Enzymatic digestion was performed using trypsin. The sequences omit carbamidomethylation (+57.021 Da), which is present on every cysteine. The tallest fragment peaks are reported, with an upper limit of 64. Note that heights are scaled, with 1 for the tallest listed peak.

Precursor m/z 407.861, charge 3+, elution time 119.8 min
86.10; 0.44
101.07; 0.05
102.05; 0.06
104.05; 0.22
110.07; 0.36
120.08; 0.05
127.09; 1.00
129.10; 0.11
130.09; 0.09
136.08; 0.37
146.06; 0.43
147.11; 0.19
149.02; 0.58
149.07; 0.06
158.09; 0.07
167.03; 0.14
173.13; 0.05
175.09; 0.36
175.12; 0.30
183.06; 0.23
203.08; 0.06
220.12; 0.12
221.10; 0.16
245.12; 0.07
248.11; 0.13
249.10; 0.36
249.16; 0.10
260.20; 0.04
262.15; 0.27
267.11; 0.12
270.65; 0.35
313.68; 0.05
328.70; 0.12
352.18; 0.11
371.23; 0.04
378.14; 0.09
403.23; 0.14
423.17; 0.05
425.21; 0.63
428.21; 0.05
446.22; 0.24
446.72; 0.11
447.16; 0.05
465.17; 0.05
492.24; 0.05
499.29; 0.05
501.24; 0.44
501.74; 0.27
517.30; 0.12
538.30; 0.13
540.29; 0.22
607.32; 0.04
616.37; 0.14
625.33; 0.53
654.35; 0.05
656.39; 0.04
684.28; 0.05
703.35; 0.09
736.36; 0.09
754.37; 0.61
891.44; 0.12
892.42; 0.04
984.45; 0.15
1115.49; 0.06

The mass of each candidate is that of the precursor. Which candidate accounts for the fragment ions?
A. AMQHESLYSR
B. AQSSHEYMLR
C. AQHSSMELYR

Selected: A, AMQHESLYSR. Matched b and y ions: 9 for A, 1 for B and 1 for C.

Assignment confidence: 0.99
Ions assigned:
mz,ion
175.12,y1
262.15,y2
425.21,y3
538.30,y4
625.33,y5
754.37,y6
446.22,y7²⁺
203.08,b2
684.28,b6
158.09,y1-NH3
245.12,y2-NH3
607.32,y5-H2O
736.36,y6-H2O
501.24,y8-H2O²⁺
501.74,y8-NH3²⁺
175.09,a2
249.10,internal-HE-H2O
267.11,internal-HE
86.10,immonium L/I
101.07,immonium Q
102.05,immonium E
104.05,immonium M
110.07,immonium H
136.08,immonium Y